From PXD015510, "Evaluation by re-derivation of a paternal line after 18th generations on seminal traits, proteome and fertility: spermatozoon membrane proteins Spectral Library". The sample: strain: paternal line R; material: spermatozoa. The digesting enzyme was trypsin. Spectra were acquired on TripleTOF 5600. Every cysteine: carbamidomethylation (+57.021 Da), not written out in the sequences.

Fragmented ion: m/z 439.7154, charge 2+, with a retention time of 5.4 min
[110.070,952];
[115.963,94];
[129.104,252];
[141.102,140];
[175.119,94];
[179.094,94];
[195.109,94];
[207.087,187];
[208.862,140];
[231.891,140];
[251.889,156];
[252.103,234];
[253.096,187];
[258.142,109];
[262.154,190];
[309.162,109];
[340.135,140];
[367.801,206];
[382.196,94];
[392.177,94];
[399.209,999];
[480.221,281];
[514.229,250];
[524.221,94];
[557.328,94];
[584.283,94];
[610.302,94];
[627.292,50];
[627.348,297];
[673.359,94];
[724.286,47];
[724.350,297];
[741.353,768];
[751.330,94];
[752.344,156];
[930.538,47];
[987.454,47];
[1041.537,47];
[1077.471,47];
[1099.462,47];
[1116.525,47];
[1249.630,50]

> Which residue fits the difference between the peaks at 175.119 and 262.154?
Observed 87.035, residue mass 87.032, matched to serine (S).

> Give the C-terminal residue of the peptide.
It is arginine (R).

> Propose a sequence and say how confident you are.
HNLDHSR
Confidence in the match: confident, 99%

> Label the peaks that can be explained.
| m/z | ion |
|---|---|
| 110.070 | H immonium |
| 175.119 | y1 |
| 262.154 | y2 |
| 399.209 | y3 |
| 480.221 | b4 |
| 514.229 | y4 |
| 610.302 | y5-NH3 |
| 724.350 | y6-NH3 |
| 741.353 | y6 |

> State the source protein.
Ammonium transporter Rh type C (RHCG, Q95JD3), residues 203 to 209.

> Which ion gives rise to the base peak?
Ion: y3. m/z: 399.209. Corresponds to the last 3 residues (HSR), charge 1+.

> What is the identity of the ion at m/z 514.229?
Ion y4 is the peak at m/z 514.229: the last 4 residues (DHSR), charge 1+.